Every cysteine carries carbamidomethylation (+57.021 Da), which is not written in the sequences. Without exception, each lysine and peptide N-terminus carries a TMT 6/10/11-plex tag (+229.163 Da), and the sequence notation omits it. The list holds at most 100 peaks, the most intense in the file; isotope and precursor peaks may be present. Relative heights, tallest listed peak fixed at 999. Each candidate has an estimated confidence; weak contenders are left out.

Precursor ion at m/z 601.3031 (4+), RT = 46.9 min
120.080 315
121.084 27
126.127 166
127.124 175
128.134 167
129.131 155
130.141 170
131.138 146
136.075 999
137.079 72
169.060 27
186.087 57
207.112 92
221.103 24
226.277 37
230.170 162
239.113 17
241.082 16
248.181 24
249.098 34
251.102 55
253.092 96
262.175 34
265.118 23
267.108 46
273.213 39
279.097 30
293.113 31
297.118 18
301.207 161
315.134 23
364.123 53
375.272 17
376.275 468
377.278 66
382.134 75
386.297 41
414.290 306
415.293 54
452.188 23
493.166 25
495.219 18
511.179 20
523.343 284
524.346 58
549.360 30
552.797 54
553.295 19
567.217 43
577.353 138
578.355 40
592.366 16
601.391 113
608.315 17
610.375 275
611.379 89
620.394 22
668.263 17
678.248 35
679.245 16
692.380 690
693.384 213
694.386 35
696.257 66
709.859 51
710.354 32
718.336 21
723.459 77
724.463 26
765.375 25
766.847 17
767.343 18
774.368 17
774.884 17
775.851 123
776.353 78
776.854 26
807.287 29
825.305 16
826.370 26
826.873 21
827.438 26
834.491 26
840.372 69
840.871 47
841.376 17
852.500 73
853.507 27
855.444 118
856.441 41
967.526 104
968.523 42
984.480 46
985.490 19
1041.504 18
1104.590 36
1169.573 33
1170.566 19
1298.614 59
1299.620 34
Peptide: ALYDYEGQEHDELSFK
Posterior probability: 0.99
Not ruled out: none found
Modifications: only the fixed ones | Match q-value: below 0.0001 | Protein match: Protein kinase C and casein kinase substrate in neurons protein 2 (PACSIN2, Q9UNF0) | Position in protein: 433-448 | Taxon: Homo sapiens | Observed mass: 2401.183 Da | Order not shown by the fragments: none
Fragment ions:
- 376.28: y1
- 523.34: y2
- 262.18: y2²⁺
- 610.38: y3
- 723.46: y4
- 852.50: y5
- 967.53: y6
- 1104.59: y7
- 552.80: y7²⁺
- 709.86: y10²⁺
- 301.21: b1
- 414.29: b2
- 577.35: b3
- 692.38: b4
- 855.44: b5
- 984.48: b6
- 1041.50: b7
- 1169.57: b8
- 1298.61: b9
- 718.34: b10²⁺
- 775.85: b11²⁺
- 840.37: b12²⁺
- 592.37: y3-H2O
- 834.49: y5-H2O
- 608.32: y8-H2O²⁺
- 765.38: y11-H2O²⁺
- 766.85: b11-H2O²⁺
- 767.34: b11-NH3²⁺
- 273.21: a1
- 386.30: a2
- 549.36: a3
- 186.09: int(GQ)
- 239.11: int(EH-CO)
- 249.10: int(EH-H2O)
- 251.10: int(YD-CO)
- 253.09: int(HD)
- 265.12: int(YE-CO)
- 267.11: int(EH)
- 279.10: int(YD)
- 293.11: int(YE)
- 364.12: int(EHD-H2O)
- 382.13: int(EHD)
- 452.19: int(GQEH)
- 495.22: int(HDEL)
- 511.18: int(EHDE)
- 120.08: F immonium
- 136.08: Y immonium
- 230.17: intact tag
- 126.13: tag reporter
- 127.12: tag reporter
- 128.13: tag reporter
- 129.13: tag reporter
- 130.14: tag reporter
- 131.14: tag reporter
- 121.08: F immonium 13C
- 137.08: Y immonium 13C
- 377.28: y1 13C
- 415.29: b2 13C
- 524.35: y2 13C
- 553.30: y7²⁺ 13C
- 578.36: b3 13C
- 611.38: y3 13C
- 693.38: b4 13C
- 694.39: b4 13C2
- 710.35: y10²⁺ 13C
- 724.46: y4 13C
- 776.35: b11²⁺ 13C
- 776.85: b11²⁺ 13C2
- 840.87: b12²⁺ 13C
- 841.38: b12²⁺ 13C2
- 853.51: y5 13C
- 856.44: b5 13C
- 968.52: y6 13C
- 985.49: b6 13C
- 1170.57: b8 13C
- 1299.62: b9 13C

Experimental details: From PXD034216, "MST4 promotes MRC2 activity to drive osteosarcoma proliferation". The sample comes from Homo sapiens. Experimental condition: strain: SaOS-2; material: osteosarcoma cells; tmt mix: MST4 overexpression and empty vector control, three replicates each. The peptides result from digestion with trypsin. Recorded with HCD fragmentation (instrument: Orbitrap Fusion).